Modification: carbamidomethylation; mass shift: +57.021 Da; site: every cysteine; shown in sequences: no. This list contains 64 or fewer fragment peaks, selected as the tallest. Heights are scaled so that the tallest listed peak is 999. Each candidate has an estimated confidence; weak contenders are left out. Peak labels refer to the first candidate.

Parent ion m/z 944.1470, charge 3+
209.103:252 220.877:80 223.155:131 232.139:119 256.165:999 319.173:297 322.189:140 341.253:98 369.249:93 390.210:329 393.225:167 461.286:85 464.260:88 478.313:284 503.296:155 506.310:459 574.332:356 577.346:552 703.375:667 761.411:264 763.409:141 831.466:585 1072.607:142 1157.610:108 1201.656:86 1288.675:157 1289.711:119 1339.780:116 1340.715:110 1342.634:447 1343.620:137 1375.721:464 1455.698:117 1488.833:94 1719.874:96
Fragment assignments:
- 232.139: y2 +GR
- 319.173: y3 +S
- 390.210: y4 +A
- 503.296: y5 +I
- 574.332: y6 +A
- 703.375: y7 +E
- 831.466: y8 +K
- 1072.607: y10 +QL
- 1201.656: y11 +E
- 1288.675: y12 +S
- 1375.721: y13 +S
- 256.165: b3 +IAA
- 369.249: b4 +L
- 506.310: b5 +H
- 577.346: b6 +A
- 763.409: b8 +GE
- 1342.634: b13
- 1455.698: b14 +I
- 464.260: y9-NH3++
- 341.253: a4
- 478.313: a5
- 209.103: HA internal
- 322.189: ALH internal
- 393.225: AALH internal
Leading candidate: IAALHAGESYVDDISSEQLKEAIASGR
Confidence: almost certain
Alternative assignments: none close
PTMs: none; Chemical formula: C121H196N34O44; Mass error: +1.7 ppm; Residues whose order the peaks leave open: I1-A3, G7-E8, S9-D13, Q18-L19, G26-R27

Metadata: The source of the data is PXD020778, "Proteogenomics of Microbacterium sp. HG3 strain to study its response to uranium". Sample origin: Microbacterium sp. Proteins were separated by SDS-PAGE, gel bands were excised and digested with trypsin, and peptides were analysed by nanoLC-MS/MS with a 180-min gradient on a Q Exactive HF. Recorded for this sample: strain: HG3. Digestion protease: trypsin. Measurements were performed with Q Exactive HF as the instrument.